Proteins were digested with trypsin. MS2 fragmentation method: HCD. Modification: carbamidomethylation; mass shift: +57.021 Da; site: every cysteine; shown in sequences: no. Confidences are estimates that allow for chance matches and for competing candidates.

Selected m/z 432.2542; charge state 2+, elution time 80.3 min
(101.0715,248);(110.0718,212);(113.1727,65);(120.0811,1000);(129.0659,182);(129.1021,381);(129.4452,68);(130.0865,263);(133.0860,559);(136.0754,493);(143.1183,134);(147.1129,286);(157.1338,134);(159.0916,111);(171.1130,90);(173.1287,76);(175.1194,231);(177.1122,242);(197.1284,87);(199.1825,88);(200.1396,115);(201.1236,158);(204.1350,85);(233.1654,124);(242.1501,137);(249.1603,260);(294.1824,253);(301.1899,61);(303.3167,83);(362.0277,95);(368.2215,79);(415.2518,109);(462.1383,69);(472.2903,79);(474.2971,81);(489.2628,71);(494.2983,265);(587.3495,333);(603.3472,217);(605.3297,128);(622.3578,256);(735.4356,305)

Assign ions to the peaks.
147.1129 = y(1), 294.1824 = y(2), 494.2983 = y(4), 622.3578 = y(5), 735.4356 = y(6), 368.2215 = y(6)++, 129.0659 = b(2), 242.1501 = b(3), 129.1021 = y(1)-H2O, 130.0865 = y(1)-NH3, 605.3297 = y(5)-NH3, 101.0715 = a(2), 173.1287 = internal-SL-CO, 201.1236 = internal-SL, 120.0811 = F immonium

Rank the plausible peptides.
* GALQSLFK, probability 98%

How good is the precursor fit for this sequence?
We calculate m/z 432.2529, so the error is +3.0 ppm.